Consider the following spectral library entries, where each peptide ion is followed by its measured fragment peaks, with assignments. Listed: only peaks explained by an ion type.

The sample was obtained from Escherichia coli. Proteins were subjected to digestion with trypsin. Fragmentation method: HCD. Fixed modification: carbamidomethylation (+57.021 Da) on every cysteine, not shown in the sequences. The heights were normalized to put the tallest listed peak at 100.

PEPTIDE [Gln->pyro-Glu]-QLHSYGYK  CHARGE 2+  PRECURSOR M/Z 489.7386
1. 197.1290	32% "a2"
2. 207.1134	26% "b2-H2O"
3. 308.1236	16% "internal SYG"
4. 310.1774	21% "y2"
5. 334.1875	41% "a3"
6. 362.1842	77% "b3"
7. 367.1951	46% "y3"
8. 377.6792	68% "y6^2+"
9. 421.2163	20% "a4"
10. 431.2085	23% "b4-H2O"
11. 449.2130	57% "b4"
12. 480.7348	25% "p-H2O^2+"
13. 481.2299	36% "p-NH3^2+"
14. 530.2538	33% "y4"
15. 584.2858	21% "a5"
16. 594.2729	27% "b5-H2O"
17. 612.2752	17% "b5"
18. 617.2913	94% "y5"
19. 651.2949	17% "b6-H2O"
20. 669.2983	100% "b6"
21. 754.3583	16% "y6"
P(correct): 99%